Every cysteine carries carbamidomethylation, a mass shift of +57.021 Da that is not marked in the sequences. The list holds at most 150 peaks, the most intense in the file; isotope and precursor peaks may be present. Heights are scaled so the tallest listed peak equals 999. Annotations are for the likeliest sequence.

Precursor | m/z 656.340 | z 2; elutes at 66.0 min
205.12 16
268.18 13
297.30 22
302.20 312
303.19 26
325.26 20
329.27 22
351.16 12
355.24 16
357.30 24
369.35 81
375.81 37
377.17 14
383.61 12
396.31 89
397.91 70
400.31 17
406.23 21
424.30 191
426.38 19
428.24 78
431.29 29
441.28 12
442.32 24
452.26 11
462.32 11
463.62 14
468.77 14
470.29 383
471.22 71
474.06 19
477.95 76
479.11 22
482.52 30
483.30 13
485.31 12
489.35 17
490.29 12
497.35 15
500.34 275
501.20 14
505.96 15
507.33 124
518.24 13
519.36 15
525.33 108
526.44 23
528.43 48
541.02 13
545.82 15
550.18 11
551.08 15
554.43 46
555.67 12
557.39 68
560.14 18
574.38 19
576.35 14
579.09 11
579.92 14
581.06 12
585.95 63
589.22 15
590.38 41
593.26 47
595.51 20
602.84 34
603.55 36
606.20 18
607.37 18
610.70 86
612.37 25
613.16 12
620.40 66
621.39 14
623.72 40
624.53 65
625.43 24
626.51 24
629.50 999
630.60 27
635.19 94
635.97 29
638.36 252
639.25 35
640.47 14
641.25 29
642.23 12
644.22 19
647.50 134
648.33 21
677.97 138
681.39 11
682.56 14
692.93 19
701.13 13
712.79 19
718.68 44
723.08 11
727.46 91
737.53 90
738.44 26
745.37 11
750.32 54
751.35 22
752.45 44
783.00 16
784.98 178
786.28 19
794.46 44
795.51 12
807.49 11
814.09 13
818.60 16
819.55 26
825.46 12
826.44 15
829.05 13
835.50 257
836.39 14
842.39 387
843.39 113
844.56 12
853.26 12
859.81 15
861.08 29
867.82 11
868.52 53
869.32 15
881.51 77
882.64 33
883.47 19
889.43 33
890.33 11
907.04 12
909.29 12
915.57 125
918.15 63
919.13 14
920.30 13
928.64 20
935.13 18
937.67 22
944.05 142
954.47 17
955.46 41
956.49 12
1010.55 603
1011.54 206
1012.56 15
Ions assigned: y2 (302.20); y3 (431.29); y7 (842.39); y8 (955.46); b3 (357.30); b4 (470.29); b6 (624.53); b7 (752.45); b8 (881.51); b9 (1010.55); y6-H2O (727.46); a3 (329.27); a4 (442.32); precursor-H2O 2+ (647.50); b4 isotope (471.22); b6 isotope (625.43); y7 isotope (843.39); b8 isotope (882.64); y8 isotope (956.49); b9 isotope (1011.54)
ID: RVTLPGQEEPW
How sure: confident
Calculated monoisotopic mass: 1310.6619 Da; Explained intensity: 32%; Backbone bonds with an ion: 6 of 10; Species: Homo sapiens; Precursor neutral mass: 1310.665 Da; Order not fixed by the main ion series: R1-T3, P5-G6, P10-W11

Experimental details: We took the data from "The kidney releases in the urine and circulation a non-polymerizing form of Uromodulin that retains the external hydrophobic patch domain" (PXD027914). Species: Homo sapiens. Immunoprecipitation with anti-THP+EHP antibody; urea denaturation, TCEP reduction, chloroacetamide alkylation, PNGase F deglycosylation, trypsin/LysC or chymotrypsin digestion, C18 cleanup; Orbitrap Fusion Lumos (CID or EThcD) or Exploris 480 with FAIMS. Sample conditions: method: Orbitrap Fusion Lumos, chymotrypsin digest, CID. The digesting enzyme was chymotrypsin. Peptide fragmentation: CID. The fragment scans are low resolution (about ±0.5 m/z).